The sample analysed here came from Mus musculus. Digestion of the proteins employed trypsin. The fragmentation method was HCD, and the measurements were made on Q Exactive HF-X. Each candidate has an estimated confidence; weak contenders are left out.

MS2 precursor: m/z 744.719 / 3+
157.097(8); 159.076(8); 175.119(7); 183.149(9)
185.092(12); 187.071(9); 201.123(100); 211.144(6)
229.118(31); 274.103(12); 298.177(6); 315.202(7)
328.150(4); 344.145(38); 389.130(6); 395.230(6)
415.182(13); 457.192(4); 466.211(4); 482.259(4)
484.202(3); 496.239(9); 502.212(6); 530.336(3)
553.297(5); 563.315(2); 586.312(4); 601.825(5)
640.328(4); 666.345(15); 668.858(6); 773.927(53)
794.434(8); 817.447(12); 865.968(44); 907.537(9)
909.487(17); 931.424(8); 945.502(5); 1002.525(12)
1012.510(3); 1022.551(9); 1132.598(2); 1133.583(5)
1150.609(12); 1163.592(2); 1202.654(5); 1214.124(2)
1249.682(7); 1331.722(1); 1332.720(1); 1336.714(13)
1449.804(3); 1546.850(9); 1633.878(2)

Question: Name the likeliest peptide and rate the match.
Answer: DIDASPSPLSVQDLKGLGYEK (0.99)

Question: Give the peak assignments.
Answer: 157.10 is internal SP-28; 159.08 is internal AS; 183.15 is internal PL-28; 185.09 is internal SP; 187.07 is internal DA; 201.12 is a2; 211.14 is internal PL; 229.12 is b2; 274.10 is internal DAS; 298.18 is internal SPL; 344.15 is b3; 395.23 is internal PSPL; 415.18 is b4; 482.26 is internal PSPLS; 484.20 is b5-18; 496.24 is y4; 502.21 is b5; 640.33 is internal PLSVQD; 666.35 is y6; 668.86 is y12^2; 773.93 is y14^2; 794.43 is y7; 817.45 is y15^2; 865.97 is y16^2; 907.54 is y8; 909.49 is y17^2; 1002.53 is y19^2; 1022.55 is y9; 1132.60 is y10-18; 1133.58 is y10-17; 1150.61 is y10; 1249.68 is y11; 1336.71 is y12; 1449.80 is y13; 1546.85 is y14; 1633.88 is y15

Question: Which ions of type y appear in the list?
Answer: y4, y6, y7, y8, y9, y10, y11, y12, y13, y14, y15, y16, y17 and y19.